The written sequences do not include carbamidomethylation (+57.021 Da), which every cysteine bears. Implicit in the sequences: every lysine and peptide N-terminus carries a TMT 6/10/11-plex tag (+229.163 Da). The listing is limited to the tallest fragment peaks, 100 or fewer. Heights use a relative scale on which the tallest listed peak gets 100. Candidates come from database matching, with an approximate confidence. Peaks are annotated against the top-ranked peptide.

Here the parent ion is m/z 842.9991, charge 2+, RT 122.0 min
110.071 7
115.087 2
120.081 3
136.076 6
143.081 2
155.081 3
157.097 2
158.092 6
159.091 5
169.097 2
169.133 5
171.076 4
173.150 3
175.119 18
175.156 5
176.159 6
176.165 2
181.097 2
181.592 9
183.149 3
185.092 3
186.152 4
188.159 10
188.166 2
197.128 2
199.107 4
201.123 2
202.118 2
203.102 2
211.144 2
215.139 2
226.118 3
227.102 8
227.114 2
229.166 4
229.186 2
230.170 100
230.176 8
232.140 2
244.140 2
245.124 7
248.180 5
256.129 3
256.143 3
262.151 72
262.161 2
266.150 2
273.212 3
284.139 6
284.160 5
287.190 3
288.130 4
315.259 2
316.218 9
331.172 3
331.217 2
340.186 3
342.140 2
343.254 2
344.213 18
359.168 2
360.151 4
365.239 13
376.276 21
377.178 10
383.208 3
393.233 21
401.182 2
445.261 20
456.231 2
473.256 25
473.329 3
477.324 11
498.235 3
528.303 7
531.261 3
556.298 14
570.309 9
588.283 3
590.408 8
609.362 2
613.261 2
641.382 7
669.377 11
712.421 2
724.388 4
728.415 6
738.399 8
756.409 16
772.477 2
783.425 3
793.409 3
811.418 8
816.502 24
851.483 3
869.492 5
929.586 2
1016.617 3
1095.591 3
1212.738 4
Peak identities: 376.276 y1+ +K, 477.324 y2+ +T, 590.408 y3+ +L, 816.502 y5+ +PE, 929.586 y6+ +L, 1016.617 y7+ +S, 1212.738 y9+ +PV, 344.213 b1+ +N, 473.256 b2+ +E, 570.309 b3+ +P, 669.377 b4+ +V, 756.409 b5+ +S, 869.492 b6+ +L, 1095.591 b8+ +PE, 456.231 b2-NH3+, 738.399 b5-H2O+, 851.483 b6-H2O+, 316.218 a1+, 445.261 a2+, 641.382 a4+, 728.415 a5+, 266.150 int. PVS-H2O, 284.160 int. PVS, 340.186 int. LPE, 230.170 cleaved tag
Candidate peptides:
1. NEPVSLPELTK (confident, 99%)
PTMs: only the fixed ones
Chemical formula: C70[13C]8H131N15[15N]2O23
Intensity explained: 45%
Backbone bonds with an ion: 9 of 10
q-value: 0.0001
Neutral mass: 1683.984 Da

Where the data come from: In terms of species, the sample is from Sus scrofa domesticus. Protein digestion was performed with trypsin. The peptide ions were fragmented by HCD; the mass spectrometer was Orbitrap Fusion Lumos.